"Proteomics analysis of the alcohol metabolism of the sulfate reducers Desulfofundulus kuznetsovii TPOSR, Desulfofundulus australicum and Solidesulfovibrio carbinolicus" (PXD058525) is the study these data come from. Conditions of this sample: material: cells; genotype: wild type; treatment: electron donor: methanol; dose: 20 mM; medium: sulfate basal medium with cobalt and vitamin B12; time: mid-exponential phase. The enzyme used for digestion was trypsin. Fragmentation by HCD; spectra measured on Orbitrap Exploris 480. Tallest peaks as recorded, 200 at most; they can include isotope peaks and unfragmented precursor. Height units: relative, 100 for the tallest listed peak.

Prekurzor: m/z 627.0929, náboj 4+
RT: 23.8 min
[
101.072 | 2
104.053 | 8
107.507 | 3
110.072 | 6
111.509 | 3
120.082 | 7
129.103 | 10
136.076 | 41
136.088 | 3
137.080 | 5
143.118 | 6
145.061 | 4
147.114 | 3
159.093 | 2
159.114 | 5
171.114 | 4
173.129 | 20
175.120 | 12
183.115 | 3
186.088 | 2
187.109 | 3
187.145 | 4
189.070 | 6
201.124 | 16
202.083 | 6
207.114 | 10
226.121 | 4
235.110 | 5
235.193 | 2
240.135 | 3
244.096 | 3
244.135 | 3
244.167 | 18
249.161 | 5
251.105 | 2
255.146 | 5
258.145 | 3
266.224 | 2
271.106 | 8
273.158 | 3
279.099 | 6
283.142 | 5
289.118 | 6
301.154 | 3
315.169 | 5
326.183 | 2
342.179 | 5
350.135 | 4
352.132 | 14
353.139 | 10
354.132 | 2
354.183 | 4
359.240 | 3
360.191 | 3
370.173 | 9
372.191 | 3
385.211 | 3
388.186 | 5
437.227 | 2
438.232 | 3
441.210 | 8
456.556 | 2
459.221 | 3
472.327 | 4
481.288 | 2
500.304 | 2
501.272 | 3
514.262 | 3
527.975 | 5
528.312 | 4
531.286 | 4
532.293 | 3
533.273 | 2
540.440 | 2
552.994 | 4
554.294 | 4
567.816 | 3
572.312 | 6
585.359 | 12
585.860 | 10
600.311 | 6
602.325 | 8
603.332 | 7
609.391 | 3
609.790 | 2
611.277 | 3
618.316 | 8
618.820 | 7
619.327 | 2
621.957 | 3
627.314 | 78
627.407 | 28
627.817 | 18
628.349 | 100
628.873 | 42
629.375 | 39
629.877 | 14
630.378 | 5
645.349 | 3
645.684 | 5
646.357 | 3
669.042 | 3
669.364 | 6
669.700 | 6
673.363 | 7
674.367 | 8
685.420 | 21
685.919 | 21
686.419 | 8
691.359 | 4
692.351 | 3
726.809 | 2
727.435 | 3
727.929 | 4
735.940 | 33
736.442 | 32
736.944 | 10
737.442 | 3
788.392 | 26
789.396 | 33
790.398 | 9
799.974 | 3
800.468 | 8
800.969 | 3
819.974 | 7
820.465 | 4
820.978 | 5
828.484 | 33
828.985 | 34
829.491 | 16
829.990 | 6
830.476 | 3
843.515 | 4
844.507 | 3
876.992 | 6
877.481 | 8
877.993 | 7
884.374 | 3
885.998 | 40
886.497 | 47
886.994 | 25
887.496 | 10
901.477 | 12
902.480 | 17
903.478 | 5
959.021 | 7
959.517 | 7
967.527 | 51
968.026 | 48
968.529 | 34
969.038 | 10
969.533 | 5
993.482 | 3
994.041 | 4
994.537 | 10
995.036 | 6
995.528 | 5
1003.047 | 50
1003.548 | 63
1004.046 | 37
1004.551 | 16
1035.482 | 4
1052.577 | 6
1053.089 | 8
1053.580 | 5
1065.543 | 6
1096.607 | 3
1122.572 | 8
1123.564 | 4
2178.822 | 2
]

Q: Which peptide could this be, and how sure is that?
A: ISGGSVAYDGQTISGLRPHHILAR
Confidence: 99%
Competing matches: none

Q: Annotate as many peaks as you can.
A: y18++ isotope at 1003.548 | y17++ at 967.527 | y18++ at 1003.047 | y17++ isotope at 968.026 | y16++ isotope at 886.497 | y11++ at 628.873 | imm(Y) at 136.076 | y16++ at 885.998 | y11++ isotope at 629.375 | y18++ 2nd isotope at 1004.046 | y15++ isotope at 828.985 | y17++ 2nd isotope at 968.529 | y13++ at 735.940 | y15++ at 828.484 | y13++ isotope at 736.442 | y16++ 2nd isotope at 886.994 | y12++ at 685.420 | y12++ isotope at 685.919 | a2 at 173.129 | b2 at 201.124 | y15++ 2nd isotope at 829.491 | y18++ 3rd isotope at 1004.551 | y11++ 2nd isotope at 629.877 | y10++ at 585.359 | y1 at 175.120 | y18-NH3++ at 994.537 | y16++ 3rd isotope at 887.496 | y17++ 3rd isotope at 969.038 | y13++ 2nd isotope at 736.944 | y10++ isotope at 585.860 | internal AY-CO at 207.114 | y16-NH3++ at 877.481 | y12++ 2nd isotope at 686.419 | y15-NH3++ at 819.974 | y17-NH3++ at 959.021 | y17-NH3++ isotope at 959.517 | internal SGG at 202.083 | internal VA-CO at 143.118 | internal YD at 279.099 | internal SGGS at 289.118 | y16-H2O++ at 876.992 | y19++ at 1052.577 | b7 at 572.312 | y18-NH3++ isotope at 995.036 | b21-NH3++ at 1065.543 | y15++ 3rd isotope at 829.990 | imm(H) at 110.072 | y17+++ isotope at 645.684 | internal SV-CO at 159.114 | y11++ 3rd isotope at 630.378 | b4 at 315.169 | internal AY at 235.110 | imm(Y) isotope at 137.080 | y7 at 843.515 | internal SG at 145.061 | internal AYD at 350.135 | internal VA at 171.114 | b7-H2O at 554.294 | y18-H2O++ at 994.041 | b11 at 1035.482 | y4 at 472.327 | y18+++ at 669.042 | b2-H2O at 183.115 | y17+++ at 645.349 | b3-H2O at 240.135 | y14++ at 799.974 | b6 at 501.272 | internal GGSV at 301.154 | y3 at 359.240 | internal SV at 187.109 | y5 at 609.391 | y13-NH3++ at 727.435 | b3 at 258.145 | y13++ 3rd isotope at 737.442 | imm(Q) at 101.072 | internal GQ at 186.088 | internal YD-CO at 251.105 | y8++ at 500.304